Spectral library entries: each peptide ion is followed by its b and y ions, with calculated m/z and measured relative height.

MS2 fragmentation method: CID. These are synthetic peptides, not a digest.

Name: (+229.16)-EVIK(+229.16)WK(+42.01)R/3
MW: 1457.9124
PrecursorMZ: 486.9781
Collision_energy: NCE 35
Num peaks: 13
175.1190 14 y1
345.2245 4 y2
359.2128 16 b1
444.7845 4 y4++
458.2812 14 b2
464.8152 75 b4++
501.3265 11 y5++
531.3038 5 y3
550.8607 38 y6++
557.8549 45 b5++
571.3653 6 b3
642.9077 100 b6++
888.5617 1 y4

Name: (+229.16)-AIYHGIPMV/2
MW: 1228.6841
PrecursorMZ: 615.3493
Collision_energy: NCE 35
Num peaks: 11
249.1267 3 y2
346.1795 45 y3
357.7104 2 b4++
386.2212 9 b5++
442.7632 15 b6++
491.2896 5 b7++
556.8098 12 b8++
577.3547 2 b3
714.4136 5 b4
771.4351 4 b5
884.5192 100 b6

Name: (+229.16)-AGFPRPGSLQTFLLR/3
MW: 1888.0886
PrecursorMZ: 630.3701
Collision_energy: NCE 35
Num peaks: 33
274.6814 2 y4++
288.2030 4 y2
301.2073 7 b1
358.2288 15 b2
379.7292 70 b5++
401.2871 4 y3
428.2556 1 b6++
456.7663 4 b7++
489.2926 3 y8++
500.2823 9 b8++
505.2972 68 b3
517.8033 3 y9++
548.3555 16 y4
556.8243 14 b9++
566.3297 19 y10++
602.3500 20 b4
620.8536 15 b10++
644.3802 3 y11++
649.4032 26 y5
671.3774 62 b11++
692.9066 13 y12++
744.9117 69 b12++
758.4510 5 b5
766.4408 4 y13++
777.4617 16 y6
794.9515 32 y14++
801.4537 75 b13++
857.9957 100 b14++
890.5458 9 y7
977.5778 4 y8
1034.5994 5 y9
1131.6521 52 y10
1601.9001 1 b13

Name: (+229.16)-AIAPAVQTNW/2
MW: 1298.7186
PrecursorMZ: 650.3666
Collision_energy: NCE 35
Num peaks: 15
205.0972 2 y1
301.2073 5 b1
319.1401 10 y2
414.2914 20 b2
420.1878 14 y3
485.3285 48 b3
548.2463 100 y4
582.3813 6 b4
653.4184 4 b5
752.4868 50 b6
815.4046 28 y7
880.5453 33 b7
886.4418 17 y8
981.5930 21 b8
1095.6360 5 b9

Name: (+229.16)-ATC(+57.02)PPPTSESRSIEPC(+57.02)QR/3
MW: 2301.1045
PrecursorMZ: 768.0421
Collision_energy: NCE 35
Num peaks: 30
301.2073 5 b1
303.1775 1 y2
402.2550 5 b2
560.2609 53 y4
562.2856 26 b3
566.7800 41 y9++
631.3013 1 y10++
659.3384 3 b4
674.8173 1 y11++
689.3035 7 y5
707.3533 8 b11++
725.3412 2 y12++
750.8693 7 b12++
756.3912 4 b5
802.3876 5 y6
807.4114 6 b13++
822.3939 6 y14++
853.4440 2 b6
870.9203 45 y15++
871.9327 100 b14++
889.4196 11 y7
920.4590 1 b15++
950.9357 12 y16++
954.4916 5 b7
1000.4744 4 b16++
1001.4595 26 y17++
1041.5237 2 b8
1064.5037 14 b17++
1132.5527 1 y9
1170.5663 10 b9

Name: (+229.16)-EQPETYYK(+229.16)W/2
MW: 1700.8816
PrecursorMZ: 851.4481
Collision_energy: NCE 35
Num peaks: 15
359.2128 28 b1
487.2714 46 b2
562.3550 17 y2
584.3242 3 b3
713.3668 15 b4
725.4184 19 y3
749.4031 100 b8++
814.4144 15 b5
888.4817 14 y4
977.4777 12 b6
989.5294 17 y5
1118.5720 4 y6
1140.5410 12 b7
1215.6248 64 y7
1343.6833 11 y8

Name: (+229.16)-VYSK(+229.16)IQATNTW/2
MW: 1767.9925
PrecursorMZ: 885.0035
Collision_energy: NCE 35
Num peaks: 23
306.1448 1 y2
329.2386 8 b1
492.3019 4 b2
525.3416 11 b5++
579.3340 3 b3
589.3709 46 b6++
592.2725 2 y5
624.8895 33 b7++
639.3562 2 y9++
675.4133 24 b8++
720.3311 3 y6
732.4348 100 b9++
782.9586 100 b10++
833.4152 6 y7
936.5919 10 b4
1049.6759 18 b5
1177.7345 15 b6
1190.6731 4 y8
1248.7716 10 b7
1277.7051 7 y9
1349.8193 6 b8
1440.7684 13 y10
1463.8622 2 b9

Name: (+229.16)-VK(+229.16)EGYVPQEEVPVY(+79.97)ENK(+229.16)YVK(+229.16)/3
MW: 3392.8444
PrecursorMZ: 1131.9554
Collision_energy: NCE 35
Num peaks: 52
376.2757 19 y1
408.2732 2 b3++
475.3441 8 y2
498.3363 4 y4++
518.3156 11 b5++
555.3578 14 y5++
567.8498 26 b6++
616.3762 4 b7++
619.8791 5 y6++
638.4075 13 y3
680.4055 12 b8++
686.4965 10 b2
741.3939 9 y7++
744.9268 15 b9++
790.9281 39 y8++
809.4481 79 b10++
815.5391 23 b3
839.4545 100 y9++
858.9822 84 b11++
872.5605 10 b4
888.9887 57 y10++
907.5087 6 b12++
953.5100 6 y11++
957.0428 9 b13++
995.6653 10 y4
1018.0313 8 y12++
1035.6239 80 b5
1078.5577 16 b14++
1082.0605 67 y13++
1109.7083 29 y5
1134.6923 47 b6
1143.0790 2 b15++
1180.1212 3 y15++
1200.1005 2 b16++
1231.7451 3 b7
1238.7509 6 y6
1261.6528 3 y16++
1290.1636 7 y17++
1354.6848 2 y18++
1359.8037 10 b8
1378.7294 11 b17++
1460.2611 16 b18++
1481.7805 9 y7
1488.8462 11 b9
1509.7953 32 b19++
1533.3138 7 y19++
1580.8490 13 y8
1617.8888 34 b10
1677.9017 53 y9
1716.9573 53 b11
1776.9701 3 y10
1913.0785 2 b13

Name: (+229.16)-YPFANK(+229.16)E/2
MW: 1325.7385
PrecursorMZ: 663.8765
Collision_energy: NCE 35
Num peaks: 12
393.2336 51 b1
467.7634 6 y6++
490.2863 2 b2
505.3183 4 y2
590.3500 14 b6++
619.3613 7 y3
637.3547 3 b3
690.3984 9 y4
708.3918 3 b4
822.4348 2 b5
837.4668 4 y5
934.5195 100 y6